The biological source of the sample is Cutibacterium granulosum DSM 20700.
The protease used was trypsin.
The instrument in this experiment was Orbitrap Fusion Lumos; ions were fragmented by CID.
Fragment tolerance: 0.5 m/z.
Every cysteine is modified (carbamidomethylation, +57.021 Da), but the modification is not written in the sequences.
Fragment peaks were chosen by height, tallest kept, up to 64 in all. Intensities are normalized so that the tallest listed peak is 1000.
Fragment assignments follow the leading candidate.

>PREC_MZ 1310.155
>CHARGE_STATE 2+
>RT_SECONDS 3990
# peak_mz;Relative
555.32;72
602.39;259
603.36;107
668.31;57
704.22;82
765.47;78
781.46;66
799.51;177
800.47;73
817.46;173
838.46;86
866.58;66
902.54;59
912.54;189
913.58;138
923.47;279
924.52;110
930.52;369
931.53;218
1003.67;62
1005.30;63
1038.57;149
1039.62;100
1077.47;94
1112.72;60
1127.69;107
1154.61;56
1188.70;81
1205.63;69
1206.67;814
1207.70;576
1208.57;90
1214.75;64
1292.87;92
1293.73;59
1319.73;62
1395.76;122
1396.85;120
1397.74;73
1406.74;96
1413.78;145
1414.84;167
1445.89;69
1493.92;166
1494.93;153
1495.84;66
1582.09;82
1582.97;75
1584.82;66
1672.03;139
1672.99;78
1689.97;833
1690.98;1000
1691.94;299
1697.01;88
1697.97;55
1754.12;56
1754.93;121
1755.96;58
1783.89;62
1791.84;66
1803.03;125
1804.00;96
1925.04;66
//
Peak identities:
mz,ion
602.39,y6+
765.47,y7+ +Y
866.58,y8+ +T
923.47,y9+ +G
1038.57,y10+ +D
1206.67,y12+ +PA
1319.73,y13+ +L
1406.74,y14+ +S
1493.92,y15+ +S
1689.97,y17+ +PV
1803.03,y18+ +L
817.46,b8+
930.52,b9+ +L
1413.78,b14+
1697.01,b17+ +PAD
1754.12,b18+ +G
799.51,b8-H2O+
912.54,b9-H2O+
1395.76,b14-H2O+
902.54,a9+
704.22,b7+ or y14++
603.36,y6+ isotope
913.58,b9-H2O+ isotope
924.52,y9+ isotope
931.53,b9+ isotope
1039.62,y10+ isotope
1207.70,y12+ isotope
1396.85,b14-H2O+ isotope
1494.93,y15+ isotope
1690.98,y17+ isotope
1697.97,b17+ isotope
1804.00,y18+ isotope
Best match: MITGEGDLLPVSSLPADGTYPAGTTR, probable
Modified residues: none
Calculated monoisotopic mass: 2618.2898 Da
Explained intensity: 72%
Measured neutral mass: 2618.295 Da
Order taken from the database: M1-L8, P10-V11, P15-A16, P21-R26